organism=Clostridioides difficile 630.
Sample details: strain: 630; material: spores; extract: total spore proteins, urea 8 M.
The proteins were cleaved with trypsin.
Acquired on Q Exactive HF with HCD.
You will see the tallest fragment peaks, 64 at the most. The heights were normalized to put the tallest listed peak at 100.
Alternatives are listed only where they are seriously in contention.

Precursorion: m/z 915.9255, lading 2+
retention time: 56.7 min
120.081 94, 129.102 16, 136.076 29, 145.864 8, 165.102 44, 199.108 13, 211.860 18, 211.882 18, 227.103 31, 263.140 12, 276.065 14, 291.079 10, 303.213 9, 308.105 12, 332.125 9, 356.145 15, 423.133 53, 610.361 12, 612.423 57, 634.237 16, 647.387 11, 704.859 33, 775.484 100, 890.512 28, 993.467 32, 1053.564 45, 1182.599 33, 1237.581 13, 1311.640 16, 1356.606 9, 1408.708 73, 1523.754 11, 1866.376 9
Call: FC(+57.02)DPEEYDYPLVRK
Reliability: 0.99
Calculated mass: 1829.8294 Da
Backbone bonds with an ion: 9 of 13
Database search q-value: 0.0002
Source protein: (R)-2-hydroxyisocaproyl-CoA dehydratase beta subunit (hadC, Q5U923)
Residues whose order the peaks leave open: F1-C2, P10-V12, R13-K14
Fragment matches:
F immonium	120.081
y1-H2O	129.102
Y immonium	136.076
int. PE-CO	199.108
int. PE	227.103
int. C(+57.02)D	276.065
y2	303.213
b2	308.105
int. PEE	356.145
b3	423.133
y5	612.423
int. PEEYD	634.237
y11 2+	704.859
y6	775.484
y7	890.512
y8	1053.564
y9	1182.599
y10	1311.640
y11	1408.708
y12	1523.754